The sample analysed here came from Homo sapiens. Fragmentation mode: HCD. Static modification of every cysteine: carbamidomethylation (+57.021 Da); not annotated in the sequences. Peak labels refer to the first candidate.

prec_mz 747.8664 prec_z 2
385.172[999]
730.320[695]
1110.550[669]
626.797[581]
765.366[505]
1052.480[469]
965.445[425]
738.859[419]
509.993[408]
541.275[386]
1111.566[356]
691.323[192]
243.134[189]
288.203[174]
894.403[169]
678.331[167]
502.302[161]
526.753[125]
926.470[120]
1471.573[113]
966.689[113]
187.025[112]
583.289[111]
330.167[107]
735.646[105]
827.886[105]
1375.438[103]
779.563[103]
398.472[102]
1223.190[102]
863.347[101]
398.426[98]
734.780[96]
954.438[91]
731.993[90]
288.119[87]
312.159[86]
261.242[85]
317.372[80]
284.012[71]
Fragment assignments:
288.119,y3 +PGN(deam)
385.172,y4 +P
541.275,y5 +R
678.331,y6 +H
765.366,y7 +S
894.403,y8 +E
965.445,y9 +A
1052.480,y10 +S
583.289,y11 2+ +L
626.797,y12 2+ +S
691.323,y13 2+ +E
243.134,b2 +LE
330.167,b3 +S
954.438,b9
1110.550,b10 +R
312.159,b3-H2O
738.859,precursor-H2O 2+
First choice: LESLSAESHRPPGN(deam)
Estimated probability: 99%
Lower-ranked matches: none
Modifications: deamidation on N14; Monoisotopic mass: 1493.7110 Da; Backbone bonds with an ion: 11 of 13; Source protein: Adenylyl cyclase-associated protein 2 (CAP2, P40123); Location: 18-31; Organism: Homo sapiens; Observed mass: 1493.718 Da